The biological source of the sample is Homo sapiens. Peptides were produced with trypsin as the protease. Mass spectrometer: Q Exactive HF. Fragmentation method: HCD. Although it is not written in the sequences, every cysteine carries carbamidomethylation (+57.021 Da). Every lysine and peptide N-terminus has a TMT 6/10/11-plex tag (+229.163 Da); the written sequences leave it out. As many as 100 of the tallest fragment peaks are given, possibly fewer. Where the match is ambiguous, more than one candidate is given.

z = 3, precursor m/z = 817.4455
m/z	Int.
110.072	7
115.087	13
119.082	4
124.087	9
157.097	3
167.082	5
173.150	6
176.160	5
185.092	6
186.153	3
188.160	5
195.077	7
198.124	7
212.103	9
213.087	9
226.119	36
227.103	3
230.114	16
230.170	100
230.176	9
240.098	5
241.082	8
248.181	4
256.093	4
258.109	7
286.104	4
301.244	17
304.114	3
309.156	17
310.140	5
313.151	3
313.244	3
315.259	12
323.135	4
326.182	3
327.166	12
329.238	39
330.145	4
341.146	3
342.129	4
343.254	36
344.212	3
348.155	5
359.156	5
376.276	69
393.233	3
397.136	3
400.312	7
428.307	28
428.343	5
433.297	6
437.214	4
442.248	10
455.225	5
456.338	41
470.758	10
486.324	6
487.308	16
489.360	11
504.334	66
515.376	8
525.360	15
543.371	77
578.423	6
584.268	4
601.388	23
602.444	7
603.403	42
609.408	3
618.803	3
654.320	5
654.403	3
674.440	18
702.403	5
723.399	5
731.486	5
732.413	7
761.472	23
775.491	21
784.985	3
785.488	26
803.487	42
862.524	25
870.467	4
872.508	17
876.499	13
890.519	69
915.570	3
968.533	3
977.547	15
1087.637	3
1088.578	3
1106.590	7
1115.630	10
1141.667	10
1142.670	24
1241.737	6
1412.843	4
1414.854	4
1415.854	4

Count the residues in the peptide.
It contains 18 residues.

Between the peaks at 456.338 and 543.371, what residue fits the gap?
The gap amounts to 87.033; the matching residue is serine (S) at residue mass 87.032.

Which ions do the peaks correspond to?
376.276 is y1, 504.334 is y2, 603.403 is y3, 674.440 is y4, 761.472 is y5, 876.499 is y6, 977.547 is y7, 1106.590 is y8, 343.254 is b1, 456.338 is b2, 543.371 is b3, 803.487 is b5, 890.519 is b6, 1115.630 is b8, 486.324 is y2-H2O, 487.308 is y2-NH3, 1088.578 is y8-H2O, 525.360 is b3-H2O, 872.508 is b6-H2O, 315.259 is a1, 428.343 is a2, 515.376 is a3, 775.491 is a5, 862.524 is a6, 1087.637 is a8, 157.097 is int SP-CO, 167.082 is int SP-H2O, 185.092 is int SP, 198.124 is int PQ-CO, 212.103 is int QT-H2O, 226.119 is int PQ, 230.114 is int QT, 240.098 is int QE-H2O, 258.109 is int QE, 286.104 is int TDS-H2O, 304.114 is int TDS, 309.156 is int PQT-H2O, 313.151 is int SPQ, 327.166 is int PQT, 330.145 is int SPY-H2O, 341.146 is int TQE-H2O, 348.155 is int SPY, 359.156 is int TQE, 455.225 is int PQTQ, 584.268 is int PQTQE, 230.170 is tag ion

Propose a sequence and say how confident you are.
LLSPYSPQTQETDSAVQK, probability 99%